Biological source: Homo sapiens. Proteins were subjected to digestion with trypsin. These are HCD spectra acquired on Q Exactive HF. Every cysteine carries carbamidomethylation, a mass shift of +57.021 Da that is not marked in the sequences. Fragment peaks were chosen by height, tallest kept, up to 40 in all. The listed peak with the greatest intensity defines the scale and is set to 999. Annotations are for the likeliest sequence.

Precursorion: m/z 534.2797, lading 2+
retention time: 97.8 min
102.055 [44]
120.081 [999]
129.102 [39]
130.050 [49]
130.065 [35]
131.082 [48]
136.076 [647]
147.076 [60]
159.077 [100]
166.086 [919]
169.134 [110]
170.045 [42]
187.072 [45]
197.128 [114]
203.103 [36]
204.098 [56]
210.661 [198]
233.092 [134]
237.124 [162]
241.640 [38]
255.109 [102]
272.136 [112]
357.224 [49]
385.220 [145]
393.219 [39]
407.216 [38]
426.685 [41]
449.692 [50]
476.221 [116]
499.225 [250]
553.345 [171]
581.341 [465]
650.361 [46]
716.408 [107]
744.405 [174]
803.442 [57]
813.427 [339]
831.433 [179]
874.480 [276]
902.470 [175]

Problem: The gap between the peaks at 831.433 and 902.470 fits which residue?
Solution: They sit 71.037 apart, and that matches alanine (A) (residue mass 71.037).

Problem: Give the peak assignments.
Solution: 166.09 [y1 +F] | 237.12 [y2 +A] | 272.14 [b2 +DR] | 385.22 [b3 +I] | 241.64 [b4++ +P] | 581.34 [b5 +V] | 744.41 [b6 +Y] | 831.43 [b7 +S] | 902.47 [b8 +A] | 255.11 [b2-NH3] | 813.43 [b7-H2O] | 407.22 [b7-H2O++] | 357.22 [a3] | 553.35 [a5] | 716.41 [a6] | 803.44 [a7] | 874.48 [a8] | 131.08 [int SA-CO] | 159.08 [int SA] | 169.13 [int PV-CO] | 197.13 [int PV] | 120.08 [Imm-F] | 136.08 [Imm-Y]

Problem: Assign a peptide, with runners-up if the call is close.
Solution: DRIPVYSAF (prob. 99%)

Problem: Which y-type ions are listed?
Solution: y1 and y2.

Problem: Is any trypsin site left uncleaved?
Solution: 1, on the C-terminal side of R2.

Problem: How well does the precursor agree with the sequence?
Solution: The theoretical m/z is 534.2796, which gives an error of +0.1 ppm.

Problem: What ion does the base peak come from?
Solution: The peak at m/z 120.081 comes from Imm-F, that is, the immonium ion of phenylalanine.